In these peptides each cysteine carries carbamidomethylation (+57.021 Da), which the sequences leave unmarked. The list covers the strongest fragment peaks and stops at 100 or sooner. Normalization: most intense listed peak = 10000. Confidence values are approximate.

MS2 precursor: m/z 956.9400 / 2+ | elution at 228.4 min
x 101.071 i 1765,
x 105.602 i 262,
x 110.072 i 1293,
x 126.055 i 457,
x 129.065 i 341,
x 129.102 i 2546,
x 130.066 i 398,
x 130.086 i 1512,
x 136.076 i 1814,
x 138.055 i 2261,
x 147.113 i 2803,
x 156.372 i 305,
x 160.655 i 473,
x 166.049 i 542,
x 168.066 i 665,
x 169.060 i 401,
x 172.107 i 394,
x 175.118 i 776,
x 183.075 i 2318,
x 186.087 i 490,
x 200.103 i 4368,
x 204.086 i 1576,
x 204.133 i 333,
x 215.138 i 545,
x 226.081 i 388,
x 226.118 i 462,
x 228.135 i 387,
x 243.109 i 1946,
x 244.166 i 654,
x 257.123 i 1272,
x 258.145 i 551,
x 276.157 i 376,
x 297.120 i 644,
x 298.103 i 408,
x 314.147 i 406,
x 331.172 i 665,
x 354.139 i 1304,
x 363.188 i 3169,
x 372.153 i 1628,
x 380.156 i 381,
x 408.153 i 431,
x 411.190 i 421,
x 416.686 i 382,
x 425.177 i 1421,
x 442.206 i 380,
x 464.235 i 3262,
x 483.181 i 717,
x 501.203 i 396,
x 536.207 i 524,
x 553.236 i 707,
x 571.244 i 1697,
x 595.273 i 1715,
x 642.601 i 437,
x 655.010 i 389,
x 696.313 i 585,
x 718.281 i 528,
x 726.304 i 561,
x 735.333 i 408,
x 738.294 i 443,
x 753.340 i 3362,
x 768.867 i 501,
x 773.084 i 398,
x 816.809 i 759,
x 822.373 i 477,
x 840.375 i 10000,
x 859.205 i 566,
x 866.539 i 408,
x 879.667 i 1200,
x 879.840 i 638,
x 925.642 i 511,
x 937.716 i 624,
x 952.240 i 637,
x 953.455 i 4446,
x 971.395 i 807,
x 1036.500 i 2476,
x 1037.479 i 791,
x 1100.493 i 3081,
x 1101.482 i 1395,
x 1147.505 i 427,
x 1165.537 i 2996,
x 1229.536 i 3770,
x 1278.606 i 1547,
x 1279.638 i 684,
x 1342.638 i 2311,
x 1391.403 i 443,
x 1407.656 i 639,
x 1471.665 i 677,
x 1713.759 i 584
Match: AQGGQELEM(+15.99)ISGTMTSEK
Probability: 0.99
Close rivals: -
Chemical formula: C76H129N21O32S2
Error: +5.3 ppm
Explained intensity: 67%
Measured neutral mass: 1911.865 Da
Order taken from the database: A1-Q2
Identified fragments: 147.113 (y(1)), 276.157 (y(2)), 363.188 (y(3)), 464.235 (y(4)), 595.273 (y(5)), 696.313 (y(6)), 753.340 (y(7)), 840.375 (y(8)), 953.455 (y(9)), 1100.493 (y(10)), 1229.536 (y(11)), 1342.638 (y(12)), 1471.665 (y(13)), 1713.759 (y(16)), 200.103 (b(2)), 257.123 (b(3)), 314.147 (b(4)), 442.206 (b(5)), 571.244 (b(6)), 129.102 (y(1)-H2O), 130.086 (y(1)-NH3), 258.145 (y(2)-H2O), 735.333 (y(7)-H2O), 822.373 (y(8)-H2O), 1036.500 (y(10)-CH4SO), 1165.537 (y(11)-CH4SO), 1407.656 (y(13)-CH4SO), 183.075 (b(2)-NH3), 297.120 (b(4)-NH3), 425.177 (b(5)-NH3), 553.236 (b(6)-H2O), 172.107 (a(2)), 186.087 (internal QG), 243.109 (internal QGG), 372.153 (internal GGQE), 101.071 (imm Q)

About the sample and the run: The sample analysed here came from Homo sapiens. Conditions of this sample: material: ejaculated spermatozoa. The peptides result from digestion with trypsin. Tandem mass spectra were obtained by HCD.